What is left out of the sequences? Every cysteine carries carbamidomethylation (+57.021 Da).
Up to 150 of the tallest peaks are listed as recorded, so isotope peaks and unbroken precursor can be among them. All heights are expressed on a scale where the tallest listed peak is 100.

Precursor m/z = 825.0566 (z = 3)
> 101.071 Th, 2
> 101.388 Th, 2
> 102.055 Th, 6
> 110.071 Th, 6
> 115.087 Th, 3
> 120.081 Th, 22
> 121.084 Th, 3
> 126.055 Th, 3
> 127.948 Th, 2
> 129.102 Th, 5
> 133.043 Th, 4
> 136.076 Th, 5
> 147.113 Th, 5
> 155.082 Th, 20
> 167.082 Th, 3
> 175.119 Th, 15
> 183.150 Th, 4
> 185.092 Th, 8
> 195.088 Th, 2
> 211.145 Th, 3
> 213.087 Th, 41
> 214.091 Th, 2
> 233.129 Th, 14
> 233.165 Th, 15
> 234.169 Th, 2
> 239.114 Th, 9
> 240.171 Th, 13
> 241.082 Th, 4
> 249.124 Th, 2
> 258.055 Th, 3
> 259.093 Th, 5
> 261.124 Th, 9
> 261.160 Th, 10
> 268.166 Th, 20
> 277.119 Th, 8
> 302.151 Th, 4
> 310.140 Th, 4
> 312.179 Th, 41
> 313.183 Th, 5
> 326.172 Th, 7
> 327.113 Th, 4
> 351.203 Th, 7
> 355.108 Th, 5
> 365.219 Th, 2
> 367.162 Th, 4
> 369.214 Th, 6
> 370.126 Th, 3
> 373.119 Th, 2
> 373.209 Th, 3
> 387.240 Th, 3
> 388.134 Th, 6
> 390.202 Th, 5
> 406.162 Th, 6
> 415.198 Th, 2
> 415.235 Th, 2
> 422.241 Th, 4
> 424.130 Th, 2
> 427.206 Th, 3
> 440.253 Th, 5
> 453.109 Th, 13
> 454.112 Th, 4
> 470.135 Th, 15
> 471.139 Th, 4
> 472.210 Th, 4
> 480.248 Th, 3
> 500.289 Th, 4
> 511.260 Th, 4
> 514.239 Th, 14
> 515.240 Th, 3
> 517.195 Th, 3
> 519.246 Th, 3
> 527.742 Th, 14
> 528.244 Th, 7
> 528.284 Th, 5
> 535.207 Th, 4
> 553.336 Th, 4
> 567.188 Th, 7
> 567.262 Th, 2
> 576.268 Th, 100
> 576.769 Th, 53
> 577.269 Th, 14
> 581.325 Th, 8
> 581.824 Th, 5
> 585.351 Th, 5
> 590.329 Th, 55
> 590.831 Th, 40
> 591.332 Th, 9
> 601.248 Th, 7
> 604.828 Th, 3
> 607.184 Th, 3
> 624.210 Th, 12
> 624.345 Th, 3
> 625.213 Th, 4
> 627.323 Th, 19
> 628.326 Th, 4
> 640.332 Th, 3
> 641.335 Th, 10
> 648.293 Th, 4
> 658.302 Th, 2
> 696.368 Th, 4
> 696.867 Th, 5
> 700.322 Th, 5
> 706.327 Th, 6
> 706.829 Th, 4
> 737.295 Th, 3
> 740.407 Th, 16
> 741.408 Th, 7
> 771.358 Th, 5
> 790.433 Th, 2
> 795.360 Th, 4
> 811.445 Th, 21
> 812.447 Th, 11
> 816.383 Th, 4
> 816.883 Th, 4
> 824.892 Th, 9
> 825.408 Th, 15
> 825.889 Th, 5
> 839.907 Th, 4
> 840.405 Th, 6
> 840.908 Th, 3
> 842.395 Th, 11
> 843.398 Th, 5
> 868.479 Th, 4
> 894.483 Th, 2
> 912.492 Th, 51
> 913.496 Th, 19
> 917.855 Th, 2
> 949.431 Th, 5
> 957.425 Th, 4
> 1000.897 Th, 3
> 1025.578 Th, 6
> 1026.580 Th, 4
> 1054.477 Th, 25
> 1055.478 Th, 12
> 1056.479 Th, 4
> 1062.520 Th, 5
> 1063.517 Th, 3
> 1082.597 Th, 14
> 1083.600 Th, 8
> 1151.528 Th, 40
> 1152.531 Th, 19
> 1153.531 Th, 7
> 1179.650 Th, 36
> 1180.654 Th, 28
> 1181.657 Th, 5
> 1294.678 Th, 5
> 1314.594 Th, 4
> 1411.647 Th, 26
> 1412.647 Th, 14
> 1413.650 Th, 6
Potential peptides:
* LFQ(deam)EEFPGIPYPPDAAVECHR, 99%
PTMs: deamidation on Q3
Chemical formula: C113H161N27O34S
Theoretical neutral mass: 2472.1420 Da
Share of listed intensity explained: 44%
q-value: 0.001
Residues whose order the peaks leave open: L1-F2, P7-G8
Peak labels:
ion	m/z
imm. E	102.055
imm. H	110.071
imm. F	120.081
imm. F+i	121.084
imm. C(cam)	133.043
imm. Y	136.076
y1	175.119
a2	233.165
a2+i	234.169
b2	261.160
internal-PGI	268.166
internal-FPG	302.151
internal-PPD	310.140
y2	312.179
y2+i	313.183
internal-PGIP	365.219
internal-Q(deam)EE-H2O	370.126
internal-Q(deam)EE	388.134
b3	390.202
internal-FQ(deam)E	406.162
internal-FPGI	415.235
y3	472.210
b4	519.246
y9^2	527.742
y9^2+i	528.244
internal-PGIPY	528.284
internal-FQ(deam)EE	535.207
y10-H2O^2	567.262
y10^2	576.268
y10^2+i	576.769
y10^2+2i	577.269
y4	601.248
b5	648.293
y5	700.322
y12^2	706.327
y12^2+i	706.829
y6	771.358
b6	795.360
y15^2	839.907
y15^2+i	840.405
y15^2+2i	840.908
y7	842.395
y7+i	843.398
b8	949.431
y8	957.425
y9	1054.477
y9+i	1055.478
y9+2i	1056.479
b9	1062.520
b9+i	1063.517
y10	1151.528
y10+i	1152.531
y10+2i	1153.531
y11	1314.594
y12	1411.647
y12+i	1412.647
y12+2i	1413.650

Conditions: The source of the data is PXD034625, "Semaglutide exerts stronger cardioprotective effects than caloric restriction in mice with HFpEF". The sample under study is from Mus musculus. Experimental condition: material: blood plasma. The protein sample was treated with trypsin for digestion. Fragmented by HCD.